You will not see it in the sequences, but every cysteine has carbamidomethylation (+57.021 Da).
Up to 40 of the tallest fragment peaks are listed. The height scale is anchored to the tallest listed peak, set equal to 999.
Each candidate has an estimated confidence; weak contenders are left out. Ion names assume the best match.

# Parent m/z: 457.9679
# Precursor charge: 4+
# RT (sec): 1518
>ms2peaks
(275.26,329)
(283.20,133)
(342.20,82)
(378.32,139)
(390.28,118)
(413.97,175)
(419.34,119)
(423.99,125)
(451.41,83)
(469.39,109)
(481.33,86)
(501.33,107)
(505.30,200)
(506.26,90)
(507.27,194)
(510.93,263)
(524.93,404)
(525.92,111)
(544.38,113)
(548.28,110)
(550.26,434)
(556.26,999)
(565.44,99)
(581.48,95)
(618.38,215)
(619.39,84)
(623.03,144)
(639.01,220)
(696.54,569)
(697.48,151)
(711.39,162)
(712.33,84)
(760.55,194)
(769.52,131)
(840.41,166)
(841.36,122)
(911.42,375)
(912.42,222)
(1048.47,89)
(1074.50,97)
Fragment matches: y2 (275.26) | y3 (390.28) | y4 (505.30) | y5 (618.38) | y6++ (378.32) | y7++ (413.97) | y12+++ (507.27) | y13+++ (556.26) | b5 (711.39) | b8 (1074.50) | y8-H2O++ (469.39) | a2 (283.20) | y4 isotope (506.26) | y5 isotope (619.39) | b5 isotope (712.33)
ID: YFRDEYEAHIN[+0.9840]DKK (near certain)
Modifications: deamidation on N11
Chemical formula: C82H117N21O27
Matched intensity: 40%
Cleavages seen: 9 of 13
Precursor neutral mass: 1827.842 Da
Residues the ladder does not order: R3-E5, Y6-E7

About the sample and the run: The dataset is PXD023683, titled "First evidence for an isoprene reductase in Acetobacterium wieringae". Experimental condition: organism: enrichment culture (Acetobacterium wieringae and Comamonas sp.); material: cells; medium: H2/bicarbonate minimal medium; treatment: isoprene; time: 10 days. For digestion, trypsin was used. The peptide ions were fragmented by HCD; the mass spectrometer was Orbitrap Fusion Lumos. Fragment tolerance: 0.5 m/z.